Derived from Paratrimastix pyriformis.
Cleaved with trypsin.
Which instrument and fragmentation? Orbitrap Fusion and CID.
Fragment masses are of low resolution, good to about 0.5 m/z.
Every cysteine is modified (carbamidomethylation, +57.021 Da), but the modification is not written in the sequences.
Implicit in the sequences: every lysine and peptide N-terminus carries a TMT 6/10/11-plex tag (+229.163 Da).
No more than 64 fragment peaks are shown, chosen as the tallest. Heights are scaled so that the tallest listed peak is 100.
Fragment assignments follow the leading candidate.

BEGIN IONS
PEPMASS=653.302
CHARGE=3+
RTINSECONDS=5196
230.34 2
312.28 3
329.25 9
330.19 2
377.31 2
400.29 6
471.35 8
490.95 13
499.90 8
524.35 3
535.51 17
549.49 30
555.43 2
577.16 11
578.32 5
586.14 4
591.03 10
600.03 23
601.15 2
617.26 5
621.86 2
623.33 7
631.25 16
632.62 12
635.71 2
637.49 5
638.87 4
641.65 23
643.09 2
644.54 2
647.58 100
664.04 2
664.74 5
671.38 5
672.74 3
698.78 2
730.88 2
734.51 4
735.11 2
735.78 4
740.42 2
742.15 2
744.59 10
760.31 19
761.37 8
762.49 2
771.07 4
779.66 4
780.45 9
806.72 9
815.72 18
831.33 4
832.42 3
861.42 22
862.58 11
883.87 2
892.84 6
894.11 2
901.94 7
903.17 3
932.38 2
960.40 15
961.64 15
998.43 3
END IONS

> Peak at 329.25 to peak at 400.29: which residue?
The gap comes to 71.04. The residue that fits is alanine (A), residue mass 71.04.

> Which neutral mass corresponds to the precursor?
1956.884 Da [(m/z − 1.00728) × 3].

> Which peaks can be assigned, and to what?
| m/z | ion |
|---|---|
| 329.25 | y3 +PGR |
| 400.29 | y4 +A |
| 471.35 | y5 +A |
| 631.25 | y6 +C |
| 760.31 | y7 +E |
| 861.42 | y8 +T |
| 998.43 | y9 +H |
| 499.90 | y9++ |
| 644.54 | y11++ +CE |
| 524.35 | b2 +FF |
| 671.38 | b3 +F |
| 831.33 | b4 +C |
| 960.40 | b5 +E |
| 549.49 | b6++ +H |
| 600.03 | b7++ +T |
| 744.59 | b9++ +EC |
| 815.72 | b11++ +AA |
| 490.95 | y9-H2O++ |
| 591.03 | b7-H2O++ |
| 647.58 | p-H2O+++ |
| 761.37 | y7 isotope |
| 832.42 | b4 isotope |
| 862.58 | y8 isotope |

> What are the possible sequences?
{"FFFCEHTECAAPGR": "99%"}